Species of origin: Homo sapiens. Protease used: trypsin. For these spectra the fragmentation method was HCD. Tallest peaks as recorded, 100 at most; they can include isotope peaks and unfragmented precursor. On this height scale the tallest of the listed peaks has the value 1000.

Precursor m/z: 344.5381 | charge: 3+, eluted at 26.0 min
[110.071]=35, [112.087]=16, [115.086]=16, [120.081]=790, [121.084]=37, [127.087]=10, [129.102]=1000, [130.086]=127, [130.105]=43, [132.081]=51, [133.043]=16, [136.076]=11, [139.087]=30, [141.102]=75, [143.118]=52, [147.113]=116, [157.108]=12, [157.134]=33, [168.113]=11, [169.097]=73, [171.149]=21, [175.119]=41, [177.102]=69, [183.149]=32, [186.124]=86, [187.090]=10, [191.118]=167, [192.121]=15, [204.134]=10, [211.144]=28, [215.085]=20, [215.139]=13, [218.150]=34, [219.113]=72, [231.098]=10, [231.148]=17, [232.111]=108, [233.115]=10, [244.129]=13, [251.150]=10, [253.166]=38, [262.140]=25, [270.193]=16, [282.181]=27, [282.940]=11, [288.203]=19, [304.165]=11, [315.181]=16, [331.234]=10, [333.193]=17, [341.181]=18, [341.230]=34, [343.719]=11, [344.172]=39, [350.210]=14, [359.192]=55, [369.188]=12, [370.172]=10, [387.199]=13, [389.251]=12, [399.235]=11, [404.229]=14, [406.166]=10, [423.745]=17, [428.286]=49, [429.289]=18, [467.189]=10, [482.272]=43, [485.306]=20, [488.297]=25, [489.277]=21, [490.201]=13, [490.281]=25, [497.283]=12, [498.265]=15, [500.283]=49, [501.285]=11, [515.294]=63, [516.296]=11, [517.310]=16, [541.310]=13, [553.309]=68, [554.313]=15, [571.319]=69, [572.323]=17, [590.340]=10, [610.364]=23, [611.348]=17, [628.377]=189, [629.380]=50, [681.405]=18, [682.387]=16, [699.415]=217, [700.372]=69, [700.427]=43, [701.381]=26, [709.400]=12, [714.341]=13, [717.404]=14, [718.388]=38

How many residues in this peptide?
It contains 9 residues.

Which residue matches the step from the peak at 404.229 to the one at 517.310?
Measured gap 113.081 versus residue mass 113.084: a match to leucine or isoleucine (L/I).

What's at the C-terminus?
Lysine (K).

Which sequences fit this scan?
GKFAIRPDK, 99%

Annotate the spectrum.
y1 +K (147.113), y2 +D (262.140), y3 +P (359.192), y4 +R (515.294), y5 +I (628.377), y6 +A (699.415), y6^2+ (350.210), y7^2+ +F (423.745), b2 +GK (186.124), b3 +F (333.193), b4 +A (404.229), b5 +I (517.310), y1-H2O (129.102), y1-NH3 (130.086), y2-H2O (244.129), y3-H2O (341.181), y4-H2O (497.283), y4-NH3 (498.265), y5-H2O (610.364), y5-NH3 (611.348), y6-H2O (681.405), y6-NH3 (682.387), b2-H2O (168.113), b2-NH3 (169.097), b3-H2O (315.181), b4-NH3 (387.199), b5-NH3 (500.283), int(FA-CO) (191.118), int(FA) (219.113), int(IR) (270.193), int(AIR) (341.230), int(RPD) (369.188), int(IRPD) (482.272), int(FAIR) (488.297), R-NH3 immonium (112.087), F immonium (120.081), F immonium isotope (121.084), y1-H2O isotope (130.105), int(FA-CO) isotope (192.121), b5-NH3 isotope (501.285), y4 isotope (516.296), y5 isotope (629.380)